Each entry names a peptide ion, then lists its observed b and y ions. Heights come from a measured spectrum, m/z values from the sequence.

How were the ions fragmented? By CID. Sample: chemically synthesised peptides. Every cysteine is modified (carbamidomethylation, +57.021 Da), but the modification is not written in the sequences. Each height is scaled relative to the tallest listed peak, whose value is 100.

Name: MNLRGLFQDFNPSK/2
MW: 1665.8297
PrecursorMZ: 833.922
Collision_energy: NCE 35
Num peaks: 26
331.198 39 y_3
359.175 2 b_3
445.241 7 y_4
480.758 1 b_8²⁺
515.276 8 b_4
538.271 4 b_9²⁺
572.297 3 b_5
592.309 54 y_5
611.805 2 b_10²⁺
654.838 2 y_11²⁺
668.827 4 b_11²⁺
685.381 12 b_6
707.336 10 y_6
711.380 7 y_12²⁺
717.353 4 b_12²⁺
760.869 4 b_13²⁺
768.402 4 y_13²⁺
960.508 18 b_8
982.463 8 y_8
1075.535 100 b_9
1095.547 1 y_9
1152.568 10 y_10
1222.604 24 b_10
1308.670 7 y_11
1336.647 87 b_11
1520.731 6 b_13

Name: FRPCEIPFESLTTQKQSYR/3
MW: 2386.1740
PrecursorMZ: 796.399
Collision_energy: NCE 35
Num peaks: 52
304.177 13 b_2
338.182 6 y_2
341.188 3 y_5²⁺
345.655 1 b_5²⁺
401.230 1 b_3
402.197 4 b_6²⁺
405.217 2 y_6²⁺
425.214 21 y_3
450.723 5 b_7²⁺
455.741 11 y_7²⁺
506.265 17 y_8²⁺
524.258 7 b_8²⁺
553.273 55 y_4
561.260 3 b_4
562.807 7 y_9²⁺
588.779 19 b_9²⁺
606.323 49 y_10²⁺
632.295 24 b_10²⁺
670.844 11 y_11²⁺
681.368 62 y_5
688.837 9 b_11²⁺
690.303 60 b_5
739.361 26 b_12²⁺
744.378 4 y_12²⁺
792.904 2 y_13²⁺
803.387 77 b_6
809.426 37 y_6
849.446 18 y_14²⁺
853.914 3 b_14²⁺
900.440 3 b_7
910.474 74 y_7
913.968 3 y_15²⁺
917.961 9 b_15²⁺
981.991 24 b_16²⁺
993.983 7 y_16²⁺
1011.522 100 y_8
1025.507 10 b_17²⁺
1042.510 83 y_17²⁺
1047.508 18 b_8
1107.038 10 b_18²⁺
1120.560 2 y_18²⁺
1124.606 16 y_9
1176.551 38 b_9
1211.638 29 y_10
1263.583 18 b_10
1340.680 7 y_11
1376.667 20 b_11
1477.714 5 b_12
1487.749 3 y_12
1578.762 2 b_13
1584.802 10 y_13
1706.821 3 b_14

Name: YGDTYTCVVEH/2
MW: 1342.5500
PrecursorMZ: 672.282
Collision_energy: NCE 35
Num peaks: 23
221.092 5 b_2
285.119 8 y_2
336.119 22 b_3
372.671 2 y_6²⁺
384.188 24 y_3
437.167 24 b_4
454.203 5 y_7²⁺
483.256 20 y_4
504.726 2 y_8²⁺
562.240 4 y_9²⁺
590.751 5 y_10²⁺
600.230 32 b_5
643.287 50 y_5
701.278 10 b_6
744.334 100 y_6
861.308 4 b_7
907.398 62 y_7
960.377 13 b_8
1008.445 26 y_8
1059.445 11 b_9
1123.472 15 y_9
1180.494 10 y_10
1188.488 27 b_10

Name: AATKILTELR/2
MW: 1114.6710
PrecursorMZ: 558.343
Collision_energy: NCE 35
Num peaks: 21
175.119 9 y_1
244.129 5 b_3
288.203 63 y_2
299.700 3 b_6²⁺
372.224 9 b_4
414.745 1 b_8²⁺
417.246 11 y_3
436.782 26 y_7²⁺
471.287 3 b_9²⁺
485.308 35 b_5
487.306 51 y_8²⁺
518.293 40 y_4
522.824 13 y_9²⁺
598.392 17 b_6
631.377 100 y_5
699.440 5 b_7
744.461 98 y_6
828.483 21 b_8
872.556 11 y_7
941.567 5 b_9
973.604 5 y_8

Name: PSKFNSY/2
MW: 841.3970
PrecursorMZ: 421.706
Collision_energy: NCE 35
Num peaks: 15
182.081 43 y_1
185.092 12 b_2
230.631 1 b_4²⁺
269.113 35 y_2
287.653 2 b_5²⁺
313.187 52 b_3
331.169 18 b_6²⁺
373.179 2 y_6²⁺
383.156 5 y_3
460.255 14 b_4
530.225 4 y_4
574.298 31 b_5
658.320 46 y_5
661.330 40 b_6
745.352 100 y_6

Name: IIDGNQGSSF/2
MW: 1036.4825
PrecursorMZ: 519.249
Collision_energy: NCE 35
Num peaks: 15
166.086 51 y_1
227.175 23 b_2
253.118 72 y_2
340.150 15 y_3
342.202 26 b_3
397.172 68 y_4
399.224 6 b_4
525.230 23 y_5
639.273 9 y_6
641.325 100 b_6
696.295 23 y_7
698.347 17 b_7
785.379 49 b_8
811.322 21 y_8
872.411 64 b_9